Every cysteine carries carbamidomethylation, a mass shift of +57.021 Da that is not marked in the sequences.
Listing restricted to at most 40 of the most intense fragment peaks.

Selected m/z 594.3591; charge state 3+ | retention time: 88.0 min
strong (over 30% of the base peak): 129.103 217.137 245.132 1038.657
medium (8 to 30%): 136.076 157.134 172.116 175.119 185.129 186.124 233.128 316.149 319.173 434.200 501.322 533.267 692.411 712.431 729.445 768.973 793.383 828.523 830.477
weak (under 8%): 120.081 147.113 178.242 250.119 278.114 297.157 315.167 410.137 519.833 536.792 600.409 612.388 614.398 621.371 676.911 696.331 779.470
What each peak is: 147.11 (y(1)), 600.41 (y(6)), 729.45 (y(7)), 828.52 (y(8)), 1038.66 (y(10)), 519.83 (y(10)²⁺), 612.39 (y(12)²⁺), 676.91 (y(13)²⁺), 712.43 (y(14)²⁺), 768.97 (y(15)²⁺), 245.13 (b(2)), 129.10 (y(1)-H2O), 217.14 (a(2)), 157.13 (internal IA-CO), 185.13 (internal IA), 186.12 (internal GK), 297.16 (internal EGK-H2O), 315.17 (internal EGK)
Possible peptides: {"MIIAEGKPLVEVAGLIK": "secure"}
Chemical formula: C82H145N19O22S | Monoisotopic mass: 1780.0532 Da | Mass error: +1.3 ppm | Share of listed intensity explained: 65% | Observed mass: 1780.055 Da | Residues the ladder does not order: M1-I2, G6-K7, P8-L9, V12-I16
Further peaks fit a co-eluting peptide: SHLALVAPYTDLAALAR (3+, m/z 594.67): 175.12 (y(1)), 614.40 (y(6)), 621.37 (b(6)), 692.41 (b(7)), 830.48 (y(8))

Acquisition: The sample was obtained from Moorella thermoacetica ATCC 39073. The peptides come from proteins digested with trypsin. The measurements used Orbitrap Fusion Lumos as the mass spectrometer and HCD for fragmentation.